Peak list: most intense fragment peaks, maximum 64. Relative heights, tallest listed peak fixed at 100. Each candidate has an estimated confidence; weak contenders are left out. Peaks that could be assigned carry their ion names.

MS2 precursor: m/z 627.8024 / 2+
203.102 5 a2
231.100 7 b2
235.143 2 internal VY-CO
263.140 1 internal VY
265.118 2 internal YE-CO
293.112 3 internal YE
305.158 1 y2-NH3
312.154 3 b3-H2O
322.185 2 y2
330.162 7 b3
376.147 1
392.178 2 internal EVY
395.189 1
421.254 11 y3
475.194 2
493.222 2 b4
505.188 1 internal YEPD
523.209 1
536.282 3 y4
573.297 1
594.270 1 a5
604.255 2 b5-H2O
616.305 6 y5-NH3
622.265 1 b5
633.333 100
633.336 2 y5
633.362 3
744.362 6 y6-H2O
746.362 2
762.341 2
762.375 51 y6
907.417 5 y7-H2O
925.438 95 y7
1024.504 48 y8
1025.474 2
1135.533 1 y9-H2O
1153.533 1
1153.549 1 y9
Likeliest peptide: TEVYEPDVFR - 99%
Modified residues: none
Elemental formula: C57H83N13O19
Share of listed intensity explained: 70%
Bond coverage: 8 of 9
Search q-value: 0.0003
Precursor neutral mass: 1253.590 Da
Order taken from the database: F9-R10

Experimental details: Enzyme: trypsin.